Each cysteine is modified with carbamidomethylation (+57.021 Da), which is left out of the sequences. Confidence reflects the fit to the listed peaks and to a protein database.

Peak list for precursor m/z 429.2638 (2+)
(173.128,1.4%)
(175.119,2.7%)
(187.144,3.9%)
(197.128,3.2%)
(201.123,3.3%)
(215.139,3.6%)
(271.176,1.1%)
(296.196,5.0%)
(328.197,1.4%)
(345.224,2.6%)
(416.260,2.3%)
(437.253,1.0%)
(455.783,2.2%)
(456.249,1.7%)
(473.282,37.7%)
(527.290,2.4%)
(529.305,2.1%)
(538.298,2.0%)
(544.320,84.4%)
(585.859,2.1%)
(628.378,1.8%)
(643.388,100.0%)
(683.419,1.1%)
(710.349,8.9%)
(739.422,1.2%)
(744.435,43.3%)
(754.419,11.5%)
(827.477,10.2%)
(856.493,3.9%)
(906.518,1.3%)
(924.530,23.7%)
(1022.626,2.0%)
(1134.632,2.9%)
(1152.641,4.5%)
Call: LTVAGAGLR - secure
Chemical formula: C37H68N12O11; Error: -0.0 ppm; Bond coverage: 7 of 8; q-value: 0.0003; Taxon: Physcomitrium patens; Order taken from the database: G7-L8
Fragment annotation:
TV-CO internal 173.128
y1 175.119
a2 187.144
b2-H2O 197.128
TV internal 201.123
b2 215.139
y2-NH3 271.176
b3-H2O 296.196
y3-NH3 328.197
y3 345.224
y4 416.260
y5 473.282
y6-NH3 527.290
y6 544.320
y7 643.388
y8 744.435

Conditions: Organism of origin: Physcomitrium patens. Protease used: trypsin. For these measurements the instrument was LTQ Orbitrap Velos.